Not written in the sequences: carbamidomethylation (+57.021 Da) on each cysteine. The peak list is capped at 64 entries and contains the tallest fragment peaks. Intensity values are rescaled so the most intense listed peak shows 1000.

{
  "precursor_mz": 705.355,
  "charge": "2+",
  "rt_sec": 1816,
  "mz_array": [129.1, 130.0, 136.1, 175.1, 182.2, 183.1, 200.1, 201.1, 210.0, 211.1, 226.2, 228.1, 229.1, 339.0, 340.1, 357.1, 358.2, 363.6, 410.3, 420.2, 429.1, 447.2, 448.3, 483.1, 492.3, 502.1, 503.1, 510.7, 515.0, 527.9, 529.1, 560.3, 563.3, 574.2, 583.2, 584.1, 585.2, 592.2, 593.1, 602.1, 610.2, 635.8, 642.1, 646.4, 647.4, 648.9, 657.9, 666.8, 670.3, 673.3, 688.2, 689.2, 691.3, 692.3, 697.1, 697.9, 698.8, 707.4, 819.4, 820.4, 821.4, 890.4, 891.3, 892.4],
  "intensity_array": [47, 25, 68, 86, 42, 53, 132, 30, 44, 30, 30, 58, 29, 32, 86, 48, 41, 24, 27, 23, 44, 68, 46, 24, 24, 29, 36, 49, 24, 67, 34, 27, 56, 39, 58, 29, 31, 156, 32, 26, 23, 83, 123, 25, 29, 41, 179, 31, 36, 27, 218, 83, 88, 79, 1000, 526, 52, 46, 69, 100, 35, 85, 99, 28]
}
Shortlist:
1. QVEYAKEDGSKR | firm, 99%
Elemental formula: C59H96N18O22
Calculated monoisotopic mass: 1408.6947 Da
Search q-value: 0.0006
Precursor neutral mass: 1408.695 Da
Residues whose order the peaks leave open: Q1-V2, E7-D8, G9-K11
Interpreted peaks: 136.1 is Imm-Y, 175.1 is y1, 200.1 is a2, 210.0 is b2-H2O, 228.1 is b2, 340.1 is b3-NH3, 357.1 is b3, 447.2 is y4, 492.3 is a4, 502.1 is b4-H2O, 503.1 is b4-NH3, 563.3 is a5, 574.2 is b5-NH3, 592.2 is y10++, 673.3 is y6-H2O, 691.3 is y6, 819.4 is y7, 820.4 is a7, 890.4 is y8

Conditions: The sample originates from Mus musculus. Conditions of this sample: material: foetal testis; time: embryonic day 16.5; genotype: Spocd1 HA-tagged (Spocd1HA/+); treatment: benzonase; extract: anti-HA immunoprecipitation. Proteolytic enzyme: trypsin. Note that the data were acquired on Orbitrap Fusion Lumos with HCD fragmentation. Low-resolution MS/MS; allow 0.5 m/z on fragment masses.